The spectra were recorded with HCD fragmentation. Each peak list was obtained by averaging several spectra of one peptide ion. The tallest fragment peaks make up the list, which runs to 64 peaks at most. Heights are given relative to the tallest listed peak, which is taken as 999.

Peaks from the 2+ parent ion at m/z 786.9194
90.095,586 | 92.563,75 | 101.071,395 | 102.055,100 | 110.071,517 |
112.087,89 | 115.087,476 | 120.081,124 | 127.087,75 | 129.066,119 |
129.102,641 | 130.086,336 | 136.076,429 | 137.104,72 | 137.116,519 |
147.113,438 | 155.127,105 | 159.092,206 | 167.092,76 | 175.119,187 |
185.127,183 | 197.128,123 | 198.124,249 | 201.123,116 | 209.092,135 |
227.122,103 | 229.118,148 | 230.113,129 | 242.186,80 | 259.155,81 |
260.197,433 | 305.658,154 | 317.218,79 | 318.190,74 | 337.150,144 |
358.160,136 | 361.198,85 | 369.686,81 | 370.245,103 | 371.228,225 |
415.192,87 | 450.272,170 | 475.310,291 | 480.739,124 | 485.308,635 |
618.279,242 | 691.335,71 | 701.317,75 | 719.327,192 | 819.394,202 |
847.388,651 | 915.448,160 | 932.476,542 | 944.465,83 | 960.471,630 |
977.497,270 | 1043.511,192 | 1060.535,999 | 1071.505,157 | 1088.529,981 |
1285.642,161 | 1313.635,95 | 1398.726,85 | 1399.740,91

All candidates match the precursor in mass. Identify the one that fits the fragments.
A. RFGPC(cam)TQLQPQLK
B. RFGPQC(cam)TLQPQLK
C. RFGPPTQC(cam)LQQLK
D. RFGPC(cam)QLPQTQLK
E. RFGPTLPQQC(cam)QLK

A (RFGPC(cam)TQLQPQLK). Count the b and y ions that match: 11 for A, 9 for B, 5 for C, 5 for D and 4 for E.

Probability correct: 99%
Fragment annotation: imm(Q) = 101.071, imm(R-NH3) = 112.087, imm(F) = 120.081, y1-H2O = 129.102, y1-NH3 = 130.086, y1 = 147.113, y2-H2O = 242.186, y2 = 260.197, b3 = 361.198, y3-H2O = 370.245, y3-NH3 = 371.228, b7-H2O^2 = 415.192, b8^2 = 480.739, y4 = 485.308, b5 = 618.279, a6 = 691.335, b6-H2O = 701.317, b6 = 719.327, a7 = 819.394, b7 = 847.388, a8 = 932.476, b8 = 960.471, a9 = 1060.535, b9-NH3 = 1071.505, b9 = 1088.529, a11 = 1285.642, b11 = 1313.635, y12-H2O = 1398.726, y12-H2O 13C = 1399.740